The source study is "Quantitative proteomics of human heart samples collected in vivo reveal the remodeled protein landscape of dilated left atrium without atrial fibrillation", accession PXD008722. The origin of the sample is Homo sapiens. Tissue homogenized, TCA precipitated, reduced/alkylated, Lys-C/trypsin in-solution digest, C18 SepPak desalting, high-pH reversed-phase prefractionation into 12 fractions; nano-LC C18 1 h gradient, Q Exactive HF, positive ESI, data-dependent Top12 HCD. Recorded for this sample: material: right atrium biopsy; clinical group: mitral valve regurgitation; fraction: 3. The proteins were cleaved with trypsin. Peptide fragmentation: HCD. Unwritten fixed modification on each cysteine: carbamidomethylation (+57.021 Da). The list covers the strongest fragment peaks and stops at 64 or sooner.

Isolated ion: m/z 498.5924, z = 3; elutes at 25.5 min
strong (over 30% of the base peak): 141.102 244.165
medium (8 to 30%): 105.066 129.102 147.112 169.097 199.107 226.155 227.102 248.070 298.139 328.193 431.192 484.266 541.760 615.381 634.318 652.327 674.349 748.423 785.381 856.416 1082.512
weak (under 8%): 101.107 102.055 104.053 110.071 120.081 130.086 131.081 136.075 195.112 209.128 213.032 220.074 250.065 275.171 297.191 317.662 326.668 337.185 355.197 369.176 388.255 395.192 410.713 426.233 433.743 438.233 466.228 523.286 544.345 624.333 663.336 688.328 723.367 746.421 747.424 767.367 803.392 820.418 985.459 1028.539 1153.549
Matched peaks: y1 at 147.11 | y2 at 244.17 | y6 at 674.35 | y7 at 803.39 | y9 at 1028.54 | y12 2+ at 663.34 | b2 at 169.10 | b4 at 395.19 | b5 at 466.23 | b8 at 820.42 | b8 2+ at 410.71 | y1-H2O at 129.10 | y1-NH3 at 130.09 | y2-H2O at 226.16 | y7-H2O at 785.38 | b7-H2O 2+ at 337.19 | a2 at 141.10 | a5 at 438.23 | internal PE-CO at 199.11 | internal PE at 227.10 | internal APK at 297.19 | internal APE at 298.14 | internal PKE at 355.20 | internal APEA at 369.18 | internal EAPK at 426.23 | internal PAFD at 431.19 | internal PEAPK at 523.29 | internal PEAPKE at 652.33 | Imm-K at 101.11 | Imm-E at 102.06 | Imm-F at 120.08
Call: PAPEAPKEPAFDPK (confidence 0.99)
Chemical formula: C69H104N16O21
Monoisotopic mass: 1492.7562 Da
Mass error: -0.6 ppm
Share of listed intensity explained: 69%
Bond coverage: 7 of 13
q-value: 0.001
Protein match: Myosin light chain 4 (MYL4, P12829)
Location: 29-42
Order not fixed by the main ion series: P1-A2, P3-E4, P6-K7, P9-D12